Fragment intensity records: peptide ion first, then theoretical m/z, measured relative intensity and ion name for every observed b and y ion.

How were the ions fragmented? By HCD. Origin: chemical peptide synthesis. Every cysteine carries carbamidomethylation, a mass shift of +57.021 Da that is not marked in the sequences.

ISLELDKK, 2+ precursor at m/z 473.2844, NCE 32
- peak 147.113 / 8 <y1>
- peak 201.123 / 34 <b2>
- peak 275.208 / 42 <y2>
- peak 314.207 / 1 <b3>
- peak 373.226 / 10 <y6++>
- peak 390.235 / 13 <y3>
- peak 416.742 / 12 <y7++>
- peak 443.250 / 7 <b4>
- peak 503.319 / 23 <y4>
- peak 632.361 / 32 <y5>
- peak 671.361 / 1 <b6>
- peak 745.445 / 48 <y6>
- peak 832.477 / 100 <y7>

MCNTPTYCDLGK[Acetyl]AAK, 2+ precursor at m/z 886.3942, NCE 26
- peak 147.113 / 3 <y1>
- peak 218.150 / 4 <y2>
- peak 289.187 / 7 <y3>
- peak 292.078 / 34 <b2>
- peak 406.121 / 12 <b3>
- peak 459.293 / 2 <y4>
- peak 507.169 / 27 <b4>
- peak 516.314 / 8 <y5>
- peak 629.398 / 7 <y6>
- peak 633.313 / 19 <y11++>
- peak 683.837 / 5 <y12++>
- peak 744.425 / 5 <y7>
- peak 820.874 / 3 <y14++>
- peak 904.456 / 15 <y8>
- peak 1067.519 / 10 <y9>
- peak 1168.567 / 6 <y10>
- peak 1265.620 / 100 <y11>
- peak 1366.667 / 9 <y12>
- peak 1480.710 / 14 <y13>

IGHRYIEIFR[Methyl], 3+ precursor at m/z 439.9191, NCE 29
- peak 171.113 / 2 <b2>
- peak 189.135 / 7 <y1>
- peak 314.172 / 4 <b5++>
- peak 336.203 / 5 <y2>
- peak 370.714 / 2 <b6++>
- peak 435.235 / 3 <b7++>
- peak 449.287 / 9 <y3>
- peak 464.273 / 1 <b4>
- peak 505.793 / 8 <y7++>
- peak 574.322 / 19 <y8++>
- peak 578.330 / 12 <y4>
- peak 602.833 / 100 <y9++>
- peak 627.336 / 3 <b5>
- peak 691.414 / 2 <y5>
- peak 854.477 / 3 <y6>
- peak 869.463 / 3 <b7>

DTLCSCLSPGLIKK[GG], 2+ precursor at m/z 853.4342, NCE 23
- peak 217.082 / 6 <b2>
- peak 261.156 / 25 <y1>
- peak 330.166 / 8 <b3>
- peak 389.251 / 35 <y2>
- peak 490.197 / 11 <b4>
- peak 502.335 / 20 <y3>
- peak 577.229 / 6 <b5>
- peak 672.440 / 5 <y5>
- peak 688.855 / 31 <y11++>
- peak 737.259 / 9 <b6>
- peak 745.397 / 28 <y12++>
- peak 769.493 / 100 <y6>
- peak 795.921 / 8 <y13++>
- peak 850.343 / 15 <b7>
- peak 856.525 / 57 <y7>
- peak 937.375 / 32 <b8>
- peak 969.609 / 17 <y8>
- peak 1129.640 / 19 <y9>
- peak 1204.534 / 9 <b11>
- peak 1216.672 / 36 <y10>
- peak 1317.618 / 13 <b12>
- peak 1376.703 / 17 <y11>